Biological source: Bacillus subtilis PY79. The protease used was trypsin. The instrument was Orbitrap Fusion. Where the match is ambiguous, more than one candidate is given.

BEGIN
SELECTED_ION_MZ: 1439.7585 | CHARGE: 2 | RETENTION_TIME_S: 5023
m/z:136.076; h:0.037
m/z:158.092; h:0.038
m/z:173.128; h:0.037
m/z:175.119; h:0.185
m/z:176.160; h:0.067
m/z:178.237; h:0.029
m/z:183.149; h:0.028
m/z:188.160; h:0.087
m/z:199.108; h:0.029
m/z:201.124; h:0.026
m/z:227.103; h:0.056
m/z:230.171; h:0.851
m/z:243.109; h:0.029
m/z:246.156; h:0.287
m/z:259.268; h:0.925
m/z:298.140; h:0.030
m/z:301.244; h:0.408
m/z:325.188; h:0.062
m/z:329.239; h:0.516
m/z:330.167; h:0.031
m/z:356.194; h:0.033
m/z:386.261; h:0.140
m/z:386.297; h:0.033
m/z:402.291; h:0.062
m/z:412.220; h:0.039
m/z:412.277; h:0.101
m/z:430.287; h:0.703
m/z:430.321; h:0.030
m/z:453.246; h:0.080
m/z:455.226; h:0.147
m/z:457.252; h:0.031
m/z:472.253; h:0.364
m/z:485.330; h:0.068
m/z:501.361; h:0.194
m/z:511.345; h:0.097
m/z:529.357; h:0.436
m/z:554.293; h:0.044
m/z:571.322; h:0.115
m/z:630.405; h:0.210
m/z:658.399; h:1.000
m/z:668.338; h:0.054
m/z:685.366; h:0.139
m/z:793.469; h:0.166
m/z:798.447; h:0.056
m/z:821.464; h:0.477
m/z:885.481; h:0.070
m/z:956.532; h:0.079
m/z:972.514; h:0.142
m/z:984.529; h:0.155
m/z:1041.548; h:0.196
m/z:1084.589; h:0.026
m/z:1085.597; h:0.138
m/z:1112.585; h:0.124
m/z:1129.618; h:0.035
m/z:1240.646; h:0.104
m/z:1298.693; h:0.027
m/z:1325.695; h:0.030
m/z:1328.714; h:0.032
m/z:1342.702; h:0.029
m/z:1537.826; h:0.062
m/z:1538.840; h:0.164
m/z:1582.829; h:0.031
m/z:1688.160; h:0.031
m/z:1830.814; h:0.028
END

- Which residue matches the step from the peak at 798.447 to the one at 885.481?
  They sit 87.034 apart, and that matches serine (S) (residue mass 87.032).

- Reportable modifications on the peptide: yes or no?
  Yes, this peptide has a TMT 6/10/11-plex tag on the N-terminus.

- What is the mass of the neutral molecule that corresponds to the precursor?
  2877.502 Da, found by subtracting 1.00728 from the m/z and multiplying the difference by 2.

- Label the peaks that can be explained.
  m/z 175.119: y_1
m/z 246.156: y_2
m/z 472.253: y_4
m/z 571.322: y_5
m/z 685.366: y_6
m/z 798.447: y_7
m/z 885.481: y_8
m/z 972.514: y_9
m/z 1085.597: y_10
m/z 1537.826: y_14
m/z 329.239: b_1
m/z 430.287: b_2
m/z 529.357: b_3
m/z 658.399: b_4
m/z 821.464: b_5
m/z 984.529: b_6
m/z 1041.548: b_7
m/z 1112.585: b_8
m/z 1240.646: b_9
m/z 158.092: y_1-NH3
m/z 455.226: y_4-NH3
m/z 554.293: y_5-NH3
m/z 668.338: y_6-NH3
m/z 412.277: b_2-H2O
m/z 511.345: b_3-H2O
m/z 301.244: a_1
m/z 402.291: a_2
m/z 501.361: a_3
m/z 630.405: a_4
m/z 793.469: a_5
m/z 956.532: a_6
m/z 1084.589: a_8
m/z 173.128: internal TV-CO
m/z 199.108: internal TP
m/z 201.124: internal TV
m/z 227.103: internal PE
m/z 243.109: internal NQ
m/z 298.140: internal PEA
m/z 325.188: internal PLN
m/z 330.167: internal TVE
m/z 356.194: internal LNQ
m/z 453.246: internal PLNQ
m/z 136.076: immonium Y
m/z 230.171: tag ion

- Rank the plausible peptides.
  (+229.16)-VTVEYYGAQTPLNQLSSINVPEAR - 99%

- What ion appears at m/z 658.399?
  The ion b_4 gives the peak at m/z 658.399; it corresponds to the first 4 residues (VTVE), charge 1+.